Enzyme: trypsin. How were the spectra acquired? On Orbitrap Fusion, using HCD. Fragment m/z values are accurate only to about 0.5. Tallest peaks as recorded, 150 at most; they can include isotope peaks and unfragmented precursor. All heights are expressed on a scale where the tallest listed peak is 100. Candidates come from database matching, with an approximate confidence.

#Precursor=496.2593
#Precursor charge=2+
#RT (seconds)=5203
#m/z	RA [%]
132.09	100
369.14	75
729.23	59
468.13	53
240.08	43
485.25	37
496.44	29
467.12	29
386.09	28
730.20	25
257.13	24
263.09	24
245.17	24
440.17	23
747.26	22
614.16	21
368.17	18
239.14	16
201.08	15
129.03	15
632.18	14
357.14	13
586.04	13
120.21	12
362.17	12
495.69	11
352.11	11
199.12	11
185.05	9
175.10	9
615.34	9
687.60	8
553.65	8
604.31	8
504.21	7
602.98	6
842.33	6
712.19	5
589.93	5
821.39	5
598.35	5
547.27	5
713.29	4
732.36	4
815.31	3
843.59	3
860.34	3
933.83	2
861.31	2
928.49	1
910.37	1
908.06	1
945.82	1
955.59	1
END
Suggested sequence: QQEVFDLI
Confidence: 0.99
PTMs: none
Monoisotopic mass: 990.5022 Da
Share of listed intensity explained: 66%
Neutral mass: 990.504 Da
Peptide ends: one end was not made by the enzyme
Stretches of unproven order: none
Assigned peaks: immonium F (120.21) | y1 (132.09) | b2-H2O (239.14) | b2-NH3 (240.08) | y2 (245.17) | b2 (257.13) | b3-H2O (368.17) | b3-NH3 (369.14) | b3 (386.09) | b4-H2O (467.12) | b4-NH3 (468.13) | b4 (485.25) | a5 (604.31) | b5 (632.18) | b6-H2O (729.23) | b6-H2O isotope (730.20) | b6 (747.26) | b7-H2O (842.33) | b7 (860.34)